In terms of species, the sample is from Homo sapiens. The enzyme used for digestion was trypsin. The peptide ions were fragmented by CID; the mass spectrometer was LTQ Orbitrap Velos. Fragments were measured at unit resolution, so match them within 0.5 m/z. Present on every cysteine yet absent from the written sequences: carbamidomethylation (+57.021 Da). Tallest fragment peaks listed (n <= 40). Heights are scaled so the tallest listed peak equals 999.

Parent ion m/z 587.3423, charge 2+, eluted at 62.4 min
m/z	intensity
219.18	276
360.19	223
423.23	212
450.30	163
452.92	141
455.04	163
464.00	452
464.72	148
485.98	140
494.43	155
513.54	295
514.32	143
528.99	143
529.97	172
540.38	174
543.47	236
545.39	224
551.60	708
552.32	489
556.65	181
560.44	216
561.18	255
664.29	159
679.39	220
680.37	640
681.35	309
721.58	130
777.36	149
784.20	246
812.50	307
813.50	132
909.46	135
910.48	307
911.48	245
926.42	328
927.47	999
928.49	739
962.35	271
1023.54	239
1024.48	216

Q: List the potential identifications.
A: FVDK[+4.0251]TEWIK[+4.0251]
ID confidence: secure
Also possible: nothing close

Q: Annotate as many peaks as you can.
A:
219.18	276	a2
360.19	223	n/a
423.23	212	n/a
450.30	163	y3
452.92	141	n/a
455.04	163	n/a
464.00	452	n/a
464.72	148	y7^2
485.98	140	n/a
494.43	155	b4
513.54	295	n/a
514.32	143	n/a
528.99	143	n/a
529.97	172	n/a
540.38	174	n/a
543.47	236	n/a
545.39	224	n/a
551.60	708	n/a
552.32	489	n/a
556.65	181	n/a
560.44	216	n/a
561.18	255	n/a
664.29	159	n/a
679.39	220	n/a
680.37	640	y5
681.35	309	y5 M+1
721.58	130	n/a
777.36	149	n/a
784.20	246	n/a
812.50	307	y6
813.50	132	y6 M+1
909.46	135	n/a
910.48	307	b7
911.48	245	n/a
926.42	328	n/a
927.47	999	y7
928.49	739	y7 M+1
962.35	271	n/a
1023.54	239	b8
1024.48	216	n/a